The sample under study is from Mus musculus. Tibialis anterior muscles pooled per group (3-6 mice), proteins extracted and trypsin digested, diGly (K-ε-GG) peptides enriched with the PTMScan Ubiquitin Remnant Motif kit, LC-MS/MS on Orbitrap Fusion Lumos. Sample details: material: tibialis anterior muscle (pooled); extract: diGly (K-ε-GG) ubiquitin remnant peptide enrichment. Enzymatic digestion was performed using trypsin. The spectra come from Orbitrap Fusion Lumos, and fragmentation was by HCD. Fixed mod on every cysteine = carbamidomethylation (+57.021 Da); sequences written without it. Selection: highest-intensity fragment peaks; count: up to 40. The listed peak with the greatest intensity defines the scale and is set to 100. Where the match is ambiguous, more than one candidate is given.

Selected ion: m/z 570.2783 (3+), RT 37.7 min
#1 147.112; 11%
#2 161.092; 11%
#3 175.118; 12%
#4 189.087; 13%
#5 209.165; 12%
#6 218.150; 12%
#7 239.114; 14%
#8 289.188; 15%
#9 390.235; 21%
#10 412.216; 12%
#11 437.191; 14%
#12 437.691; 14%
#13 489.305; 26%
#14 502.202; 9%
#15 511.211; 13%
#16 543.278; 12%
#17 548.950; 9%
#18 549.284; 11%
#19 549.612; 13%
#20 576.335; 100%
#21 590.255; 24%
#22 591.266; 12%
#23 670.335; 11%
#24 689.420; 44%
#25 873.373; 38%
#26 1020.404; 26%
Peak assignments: y1 (147.112); y2 (218.150); y3 (289.188); y4 (390.235); y5 (489.305); y6 (576.335); y7 (689.420); b2 (189.087); b5 (590.255); b8 (873.373); b8++ (437.191); b9 (1020.404); y13-H2O++ (670.335); a2 (161.092); parent-CH4SO+++ (548.950); int(HT) (239.114); b8++ isotope (437.691); parent-CH4SO+++ isotope (549.284)
Likeliest peptide: TSYHTPADM(ox)LSVTAAK
Certainty: 0.99
Mods: oxidation on M9
Cleavages seen: 10 of 15
Source protein: Nebulin (Neb, A0A571BF58)
Protein positions: 2106-2121
Taxon: Mus musculus
Neutral mass: 1707.813 Da